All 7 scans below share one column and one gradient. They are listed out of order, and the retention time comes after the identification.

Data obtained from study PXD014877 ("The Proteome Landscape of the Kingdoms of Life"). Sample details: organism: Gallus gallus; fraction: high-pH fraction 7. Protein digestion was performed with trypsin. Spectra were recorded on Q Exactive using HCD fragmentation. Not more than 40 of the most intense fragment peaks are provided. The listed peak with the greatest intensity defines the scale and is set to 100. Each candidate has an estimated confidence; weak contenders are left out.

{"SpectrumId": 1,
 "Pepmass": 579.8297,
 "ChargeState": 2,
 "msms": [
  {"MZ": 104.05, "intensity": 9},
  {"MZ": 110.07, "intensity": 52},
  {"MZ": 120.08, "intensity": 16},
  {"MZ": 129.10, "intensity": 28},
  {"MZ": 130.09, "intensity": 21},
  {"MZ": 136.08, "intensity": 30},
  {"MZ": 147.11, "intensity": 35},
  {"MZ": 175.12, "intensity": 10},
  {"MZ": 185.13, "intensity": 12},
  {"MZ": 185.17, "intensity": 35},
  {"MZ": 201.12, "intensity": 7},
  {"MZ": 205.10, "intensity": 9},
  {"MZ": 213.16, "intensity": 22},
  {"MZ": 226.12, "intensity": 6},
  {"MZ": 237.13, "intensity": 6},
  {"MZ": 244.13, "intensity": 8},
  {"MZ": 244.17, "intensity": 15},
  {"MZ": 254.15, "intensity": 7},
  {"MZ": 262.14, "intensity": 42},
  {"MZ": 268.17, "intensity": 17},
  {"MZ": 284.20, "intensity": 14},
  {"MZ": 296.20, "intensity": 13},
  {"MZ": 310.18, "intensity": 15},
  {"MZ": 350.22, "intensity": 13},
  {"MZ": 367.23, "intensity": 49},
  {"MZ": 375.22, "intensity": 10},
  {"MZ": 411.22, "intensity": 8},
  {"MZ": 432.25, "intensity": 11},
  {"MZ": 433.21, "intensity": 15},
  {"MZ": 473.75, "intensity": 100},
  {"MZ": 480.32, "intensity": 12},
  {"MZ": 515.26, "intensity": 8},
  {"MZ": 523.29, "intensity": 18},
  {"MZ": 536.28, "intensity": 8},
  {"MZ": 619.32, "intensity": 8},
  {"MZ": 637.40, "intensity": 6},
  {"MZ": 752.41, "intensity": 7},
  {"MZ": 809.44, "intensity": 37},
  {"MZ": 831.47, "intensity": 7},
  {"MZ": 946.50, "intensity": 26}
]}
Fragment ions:
110.07 → Imm-H
129.10 → y1-H2O
130.09 → y1-NH3
136.08 → Imm-Y
147.11 → y1
185.17 → a2
213.16 → b2
237.13 → int(VH)
310.18 → y2
350.22 → b3
411.22 → y3
473.75 → y8++
523.29 → y9++
637.40 → y5
809.44 → y7
831.47 → b8-H2O
946.50 → y8
Match: IVHGDILTYK - 0.99
Elution time: 77.2 minutes

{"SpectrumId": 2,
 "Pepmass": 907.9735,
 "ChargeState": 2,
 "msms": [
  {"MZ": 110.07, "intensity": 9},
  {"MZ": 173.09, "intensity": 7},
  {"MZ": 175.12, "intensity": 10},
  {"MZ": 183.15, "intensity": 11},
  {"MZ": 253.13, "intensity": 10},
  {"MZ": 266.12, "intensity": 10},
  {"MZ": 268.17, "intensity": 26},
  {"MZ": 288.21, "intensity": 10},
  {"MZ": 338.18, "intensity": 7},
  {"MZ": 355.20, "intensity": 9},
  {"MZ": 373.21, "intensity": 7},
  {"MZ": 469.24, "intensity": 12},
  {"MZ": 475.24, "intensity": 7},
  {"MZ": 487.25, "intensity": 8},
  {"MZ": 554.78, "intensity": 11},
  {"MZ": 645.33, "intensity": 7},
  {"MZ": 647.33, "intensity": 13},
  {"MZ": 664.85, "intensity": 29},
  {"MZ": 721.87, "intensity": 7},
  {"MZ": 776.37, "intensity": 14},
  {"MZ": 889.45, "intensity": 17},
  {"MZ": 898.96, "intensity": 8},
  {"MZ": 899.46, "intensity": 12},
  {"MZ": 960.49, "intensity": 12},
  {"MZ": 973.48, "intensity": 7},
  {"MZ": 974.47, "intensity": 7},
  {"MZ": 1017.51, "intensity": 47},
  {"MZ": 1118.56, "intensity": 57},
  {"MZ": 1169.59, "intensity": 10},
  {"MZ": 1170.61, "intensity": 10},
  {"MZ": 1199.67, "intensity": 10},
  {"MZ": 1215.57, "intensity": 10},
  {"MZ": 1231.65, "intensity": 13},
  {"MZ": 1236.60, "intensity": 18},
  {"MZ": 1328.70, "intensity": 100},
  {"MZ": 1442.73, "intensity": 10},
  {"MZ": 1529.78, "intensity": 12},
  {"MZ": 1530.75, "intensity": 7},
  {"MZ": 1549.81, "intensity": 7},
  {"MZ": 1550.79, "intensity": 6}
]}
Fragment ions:
110.07 → Imm-H
173.09 → b2
175.12 → y1
268.17 → b3-H2O
338.18 → y2
355.20 → b4-H2O
373.21 → b4
469.24 → b5-H2O
475.24 → y3
487.25 → b5
647.33 → y5
664.85 → y12++
721.87 → y13++
776.37 → y6
889.45 → y7
899.46 → parent-NH3++
960.49 → y8
1017.51 → y9
1118.56 → y10
1231.65 → y11
1328.70 → y12
1442.73 → y13
1529.78 → y14
Match: ATISNPITGALETAHYR - 0.99
Elution time: 131.6 minutes

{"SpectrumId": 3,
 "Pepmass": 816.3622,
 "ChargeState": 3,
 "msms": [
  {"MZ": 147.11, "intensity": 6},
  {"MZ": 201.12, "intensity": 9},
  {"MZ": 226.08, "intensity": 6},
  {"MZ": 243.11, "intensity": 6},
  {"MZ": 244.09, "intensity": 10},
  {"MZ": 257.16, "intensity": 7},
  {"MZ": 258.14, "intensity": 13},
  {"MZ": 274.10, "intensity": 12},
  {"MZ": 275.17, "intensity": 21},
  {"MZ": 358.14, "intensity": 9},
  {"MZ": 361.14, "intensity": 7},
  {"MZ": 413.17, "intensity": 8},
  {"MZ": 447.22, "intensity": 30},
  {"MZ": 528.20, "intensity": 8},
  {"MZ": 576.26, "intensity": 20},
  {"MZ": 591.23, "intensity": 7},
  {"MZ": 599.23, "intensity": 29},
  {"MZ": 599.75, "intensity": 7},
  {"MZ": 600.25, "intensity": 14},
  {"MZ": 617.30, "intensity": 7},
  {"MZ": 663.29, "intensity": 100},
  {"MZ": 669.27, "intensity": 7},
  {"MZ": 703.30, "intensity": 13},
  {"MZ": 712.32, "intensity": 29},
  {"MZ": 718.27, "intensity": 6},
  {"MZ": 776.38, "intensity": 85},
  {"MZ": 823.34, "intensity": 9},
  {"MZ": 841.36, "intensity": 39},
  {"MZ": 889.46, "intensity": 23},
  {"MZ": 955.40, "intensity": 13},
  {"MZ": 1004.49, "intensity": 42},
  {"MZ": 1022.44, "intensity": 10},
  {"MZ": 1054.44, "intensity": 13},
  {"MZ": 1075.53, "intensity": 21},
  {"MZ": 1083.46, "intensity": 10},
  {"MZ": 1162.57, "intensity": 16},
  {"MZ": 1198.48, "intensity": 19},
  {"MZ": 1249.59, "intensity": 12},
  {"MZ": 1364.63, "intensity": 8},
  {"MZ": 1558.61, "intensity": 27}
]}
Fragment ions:
147.11 → y1
201.12 → int(IS)
226.08 → int(EN-H2O)
243.11 → int(NQ)
244.09 → int(EN)
257.16 → y2-H2O
258.14 → y2-NH3
274.10 → int(SAD)
275.17 → y2
358.14 → int(NQD)
361.14 → int(DSSA)
413.17 → b4
447.22 → y4
576.26 → y5
599.23 → b6
663.29 → y6
712.32 → b7
776.38 → y7
823.34 → b8-H2O
841.36 → b8
889.46 → y8
955.40 → b9
1004.49 → y9
1075.53 → y10
1083.46 → b10
1162.57 → y11
1198.48 → b11
1249.59 → y12
1364.63 → y13
1558.61 → b15
Match: APDEGELENQDSSADIISEGDQK - 0.98
Elution time: 91.3 minutes

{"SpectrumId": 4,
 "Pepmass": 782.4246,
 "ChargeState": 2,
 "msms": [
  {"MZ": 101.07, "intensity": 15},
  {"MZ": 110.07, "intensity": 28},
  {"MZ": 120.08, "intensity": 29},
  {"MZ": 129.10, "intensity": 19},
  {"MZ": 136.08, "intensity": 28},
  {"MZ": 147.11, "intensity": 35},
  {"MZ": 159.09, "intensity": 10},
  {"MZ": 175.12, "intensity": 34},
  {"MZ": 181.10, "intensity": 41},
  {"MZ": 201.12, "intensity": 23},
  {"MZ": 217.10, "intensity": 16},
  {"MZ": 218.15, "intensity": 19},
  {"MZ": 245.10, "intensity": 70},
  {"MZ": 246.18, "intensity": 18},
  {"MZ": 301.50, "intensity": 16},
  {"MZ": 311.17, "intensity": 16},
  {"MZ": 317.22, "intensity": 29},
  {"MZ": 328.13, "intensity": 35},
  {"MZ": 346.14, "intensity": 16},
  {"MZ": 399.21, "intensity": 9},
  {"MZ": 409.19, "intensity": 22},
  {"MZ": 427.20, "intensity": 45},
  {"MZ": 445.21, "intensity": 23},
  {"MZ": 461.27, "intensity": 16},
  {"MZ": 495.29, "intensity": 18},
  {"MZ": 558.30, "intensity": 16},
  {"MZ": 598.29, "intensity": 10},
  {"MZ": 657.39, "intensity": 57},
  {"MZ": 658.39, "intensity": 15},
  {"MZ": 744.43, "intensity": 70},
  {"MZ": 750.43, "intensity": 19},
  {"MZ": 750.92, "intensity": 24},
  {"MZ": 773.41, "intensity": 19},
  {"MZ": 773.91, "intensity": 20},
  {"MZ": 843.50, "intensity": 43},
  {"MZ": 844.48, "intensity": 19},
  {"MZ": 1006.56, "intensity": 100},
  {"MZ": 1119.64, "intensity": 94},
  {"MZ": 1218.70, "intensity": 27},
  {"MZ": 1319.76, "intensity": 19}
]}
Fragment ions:
129.10 → y1-H2O
136.08 → Imm-Y
147.11 → y1
181.10 → b2-CH4SO
201.12 → int(TV)
217.10 → a2
245.10 → b2
246.18 → y2
311.17 → int(PVN)
328.13 → b3-H2O
346.14 → b3
427.20 → b4-H2O
445.21 → b4
461.27 → y4
558.30 → b5
657.39 → y6
744.43 → y7
750.43 → parent-CH4SO++
750.92 → parent-CH4SO++ isotope
773.91 → parent-NH3++
843.50 → y8
1006.56 → y9
1119.64 → y10
1218.70 → y11
1319.76 → y12
Match: M[+15.9949]PTVIYVSPVNTVK - 0.99
Elution time: 115.9 minutes

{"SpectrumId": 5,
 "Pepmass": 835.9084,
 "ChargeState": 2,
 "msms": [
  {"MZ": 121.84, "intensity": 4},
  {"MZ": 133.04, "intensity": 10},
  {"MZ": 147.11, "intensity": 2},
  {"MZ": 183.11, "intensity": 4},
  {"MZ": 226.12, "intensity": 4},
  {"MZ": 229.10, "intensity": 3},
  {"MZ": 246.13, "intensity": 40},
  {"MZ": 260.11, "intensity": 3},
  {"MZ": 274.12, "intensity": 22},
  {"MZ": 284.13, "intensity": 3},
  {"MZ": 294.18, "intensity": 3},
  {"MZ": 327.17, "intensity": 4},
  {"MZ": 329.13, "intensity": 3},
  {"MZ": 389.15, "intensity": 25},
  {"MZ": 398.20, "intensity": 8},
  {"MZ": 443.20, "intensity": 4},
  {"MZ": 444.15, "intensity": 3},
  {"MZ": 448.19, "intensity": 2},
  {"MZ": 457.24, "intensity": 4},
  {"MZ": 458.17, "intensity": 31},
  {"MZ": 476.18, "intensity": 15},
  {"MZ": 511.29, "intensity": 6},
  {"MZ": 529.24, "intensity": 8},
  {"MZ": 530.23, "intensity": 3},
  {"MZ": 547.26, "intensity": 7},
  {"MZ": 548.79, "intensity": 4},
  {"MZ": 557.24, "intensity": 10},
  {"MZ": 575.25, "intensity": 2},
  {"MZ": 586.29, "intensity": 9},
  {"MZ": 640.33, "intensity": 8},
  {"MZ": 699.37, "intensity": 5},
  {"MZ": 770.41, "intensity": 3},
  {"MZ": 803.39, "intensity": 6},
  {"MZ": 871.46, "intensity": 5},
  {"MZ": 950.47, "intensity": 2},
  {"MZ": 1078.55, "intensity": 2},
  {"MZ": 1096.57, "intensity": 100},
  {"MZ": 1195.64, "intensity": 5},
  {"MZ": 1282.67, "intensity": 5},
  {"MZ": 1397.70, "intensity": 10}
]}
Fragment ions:
133.04 → a1
147.11 → y1
226.12 → int(PQ)
246.13 → a2
274.12 → b2
294.18 → y2
327.17 → int(PQT)
389.15 → b3
398.20 → int(PQTA)
448.19 → a4
457.24 → y3
458.17 → b4-H2O
476.18 → b4
511.29 → int(PQTAI)
547.26 → a5
548.79 → y9++
557.24 → b5-H2O
575.25 → b5
586.29 → y4
640.33 → int(PQTAIE)
699.37 → y5
770.41 → y6
871.46 → y7
1078.55 → y9-H2O
1096.57 → y9
1195.64 → y10
1282.67 → y11
1397.70 → y12
Match: C[+57.0215]LDSVPQTAIEYFK - 0.99
Elution time: 150.8 minutes

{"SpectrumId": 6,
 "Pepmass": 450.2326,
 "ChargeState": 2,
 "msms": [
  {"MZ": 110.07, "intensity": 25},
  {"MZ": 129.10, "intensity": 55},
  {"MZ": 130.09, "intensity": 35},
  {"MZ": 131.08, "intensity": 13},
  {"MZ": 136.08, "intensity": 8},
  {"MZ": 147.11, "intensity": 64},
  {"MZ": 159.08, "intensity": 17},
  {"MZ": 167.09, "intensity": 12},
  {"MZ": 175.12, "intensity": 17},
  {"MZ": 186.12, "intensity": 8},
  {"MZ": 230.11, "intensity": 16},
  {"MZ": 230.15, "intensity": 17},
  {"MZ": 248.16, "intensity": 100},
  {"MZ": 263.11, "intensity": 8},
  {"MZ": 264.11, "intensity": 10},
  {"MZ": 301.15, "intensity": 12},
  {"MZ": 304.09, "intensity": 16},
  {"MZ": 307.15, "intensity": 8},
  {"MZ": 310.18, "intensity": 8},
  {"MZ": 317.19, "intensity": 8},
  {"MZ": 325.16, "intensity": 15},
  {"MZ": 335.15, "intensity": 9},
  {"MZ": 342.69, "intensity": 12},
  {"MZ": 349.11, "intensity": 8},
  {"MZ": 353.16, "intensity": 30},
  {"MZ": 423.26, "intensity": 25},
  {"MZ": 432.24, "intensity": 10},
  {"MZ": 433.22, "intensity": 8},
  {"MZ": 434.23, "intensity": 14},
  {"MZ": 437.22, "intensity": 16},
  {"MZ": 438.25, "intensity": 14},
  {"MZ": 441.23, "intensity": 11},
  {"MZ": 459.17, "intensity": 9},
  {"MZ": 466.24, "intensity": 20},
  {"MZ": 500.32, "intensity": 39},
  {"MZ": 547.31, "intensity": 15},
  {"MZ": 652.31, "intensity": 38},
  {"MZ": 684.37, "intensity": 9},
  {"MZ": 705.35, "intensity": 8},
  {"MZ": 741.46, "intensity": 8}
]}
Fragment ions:
110.07 → Imm-H
129.10 → y1-H2O
130.09 → y1-NH3
131.08 → int(GT-CO)
147.11 → y1
159.08 → int(GT)
230.15 → y2-H2O
248.16 → y2
325.16 → a4
335.15 → b4-H2O
342.69 → y6++
353.16 → b4
434.23 → y4
437.22 → int(HIAD)
438.25 → a5
441.23 → parent-H2O++
466.24 → b5
547.31 → y5
652.31 → b7
684.37 → y6
Match: GGTHIADTK - 0.99
Elution time: 22.1 minutes

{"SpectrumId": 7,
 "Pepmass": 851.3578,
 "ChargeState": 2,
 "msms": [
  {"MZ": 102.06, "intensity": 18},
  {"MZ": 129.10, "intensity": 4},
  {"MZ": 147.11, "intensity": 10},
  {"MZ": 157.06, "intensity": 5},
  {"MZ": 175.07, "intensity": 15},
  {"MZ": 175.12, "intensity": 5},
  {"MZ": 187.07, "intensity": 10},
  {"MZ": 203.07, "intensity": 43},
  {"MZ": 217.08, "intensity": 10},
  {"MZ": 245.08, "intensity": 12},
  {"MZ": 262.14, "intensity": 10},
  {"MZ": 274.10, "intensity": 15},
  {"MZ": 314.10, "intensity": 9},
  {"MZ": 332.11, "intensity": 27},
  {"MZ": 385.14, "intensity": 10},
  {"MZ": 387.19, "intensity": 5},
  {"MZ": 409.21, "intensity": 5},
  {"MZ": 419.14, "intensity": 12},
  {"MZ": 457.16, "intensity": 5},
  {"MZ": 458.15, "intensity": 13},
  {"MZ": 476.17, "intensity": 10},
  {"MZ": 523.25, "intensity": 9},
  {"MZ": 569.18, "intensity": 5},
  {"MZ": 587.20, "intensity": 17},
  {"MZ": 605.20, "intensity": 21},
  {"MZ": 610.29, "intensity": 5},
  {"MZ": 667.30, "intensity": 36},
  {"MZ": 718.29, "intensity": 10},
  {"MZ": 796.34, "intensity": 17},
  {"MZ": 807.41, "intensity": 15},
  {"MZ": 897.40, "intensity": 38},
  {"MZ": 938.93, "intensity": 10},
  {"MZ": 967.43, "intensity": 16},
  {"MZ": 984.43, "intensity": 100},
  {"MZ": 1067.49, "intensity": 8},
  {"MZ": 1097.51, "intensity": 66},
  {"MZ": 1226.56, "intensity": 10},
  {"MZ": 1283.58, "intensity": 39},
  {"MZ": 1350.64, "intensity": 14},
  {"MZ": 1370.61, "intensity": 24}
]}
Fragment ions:
102.06 → Imm-E
129.10 → y1-H2O
147.11 → y1
175.07 → a2
187.07 → int(GE)
203.07 → b2
217.08 → int(ES)
245.08 → int(DE)
262.14 → y2
274.10 → int(ESG)
314.10 → b3-H2O
332.11 → b3
387.19 → int(SGEL)
409.21 → y3
419.14 → b4
458.15 → b5-H2O
476.17 → b5
523.25 → y4
587.20 → b6-H2O
605.20 → b6
610.29 → y5
667.30 → y6
718.29 → b7
796.34 → y7
897.40 → y8
984.43 → y9
1097.51 → y10
1226.56 → y11
1283.58 → y12
1370.61 → y13
Match: SDESGELSTEGSNFDK - 0.99
Elution time: 65.7 minutes